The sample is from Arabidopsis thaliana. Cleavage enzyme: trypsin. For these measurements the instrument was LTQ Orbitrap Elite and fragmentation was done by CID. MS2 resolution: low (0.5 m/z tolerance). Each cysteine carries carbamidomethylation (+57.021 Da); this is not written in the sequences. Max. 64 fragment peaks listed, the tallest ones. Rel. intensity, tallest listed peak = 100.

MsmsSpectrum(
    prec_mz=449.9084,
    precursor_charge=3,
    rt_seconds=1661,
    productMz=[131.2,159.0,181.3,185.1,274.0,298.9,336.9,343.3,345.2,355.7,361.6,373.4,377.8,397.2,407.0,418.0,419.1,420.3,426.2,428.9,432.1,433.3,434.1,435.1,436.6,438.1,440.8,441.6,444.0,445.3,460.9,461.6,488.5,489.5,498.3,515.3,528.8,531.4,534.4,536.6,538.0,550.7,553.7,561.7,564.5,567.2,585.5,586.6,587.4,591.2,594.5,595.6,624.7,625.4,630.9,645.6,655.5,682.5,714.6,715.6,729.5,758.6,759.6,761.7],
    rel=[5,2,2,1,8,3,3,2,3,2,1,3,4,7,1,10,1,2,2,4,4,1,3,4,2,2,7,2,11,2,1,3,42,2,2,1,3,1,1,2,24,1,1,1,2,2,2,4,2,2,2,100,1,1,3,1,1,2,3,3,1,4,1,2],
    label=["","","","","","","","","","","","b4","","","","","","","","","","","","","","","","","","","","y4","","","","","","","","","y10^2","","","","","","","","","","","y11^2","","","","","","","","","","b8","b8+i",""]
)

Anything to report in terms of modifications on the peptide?
None.

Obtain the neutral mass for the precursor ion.
(m/z − 1.00728) × 3 = 1346.703 Da.

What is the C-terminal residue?
Lysine, K.

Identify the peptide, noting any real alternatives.
#1 SADVASKVESQVK	99%

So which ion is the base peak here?
mz=595.6; ion=y11^2; description=the last 11 residues (DVASKVESQVK), charge 2+

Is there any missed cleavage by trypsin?
The sequence shows 1: after K7.

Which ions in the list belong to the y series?
y4, y10 and y11.

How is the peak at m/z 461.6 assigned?
m/z 461.6: y4, the last 4 residues (SQVK), charge 1+.